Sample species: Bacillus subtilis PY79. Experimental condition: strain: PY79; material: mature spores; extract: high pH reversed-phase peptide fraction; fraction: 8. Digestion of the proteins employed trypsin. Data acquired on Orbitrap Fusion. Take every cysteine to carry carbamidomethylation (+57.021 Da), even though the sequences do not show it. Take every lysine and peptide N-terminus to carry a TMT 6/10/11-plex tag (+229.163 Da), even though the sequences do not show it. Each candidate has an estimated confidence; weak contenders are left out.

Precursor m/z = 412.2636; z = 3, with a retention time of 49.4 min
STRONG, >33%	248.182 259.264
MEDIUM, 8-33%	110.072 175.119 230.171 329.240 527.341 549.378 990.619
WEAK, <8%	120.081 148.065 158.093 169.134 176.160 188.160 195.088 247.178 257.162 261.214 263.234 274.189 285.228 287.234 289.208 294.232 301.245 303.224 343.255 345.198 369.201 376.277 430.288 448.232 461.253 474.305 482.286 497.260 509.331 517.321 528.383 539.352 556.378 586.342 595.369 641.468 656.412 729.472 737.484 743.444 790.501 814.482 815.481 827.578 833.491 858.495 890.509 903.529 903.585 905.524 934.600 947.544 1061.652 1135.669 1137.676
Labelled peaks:
ion	m/z
y1 +R	175.119
y3 +HG	369.201
y4 +L	482.286
y5 +I	595.369
b1 +V	329.240
b3 +PT	527.341
y1-NH3	158.093
b3-H2O	509.331
a1	301.245
immonium H	110.072
intact tag	230.171
ID: VPTLILHGR
Conf.: 90%
Chemical formula: C54[13C]4H100N15[15N]O13; Calculated monoisotopic mass: 1233.7760 Da; Share of listed intensity explained: 21%; Species: Bacillus subtilis; Neutral mass: 1233.769 Da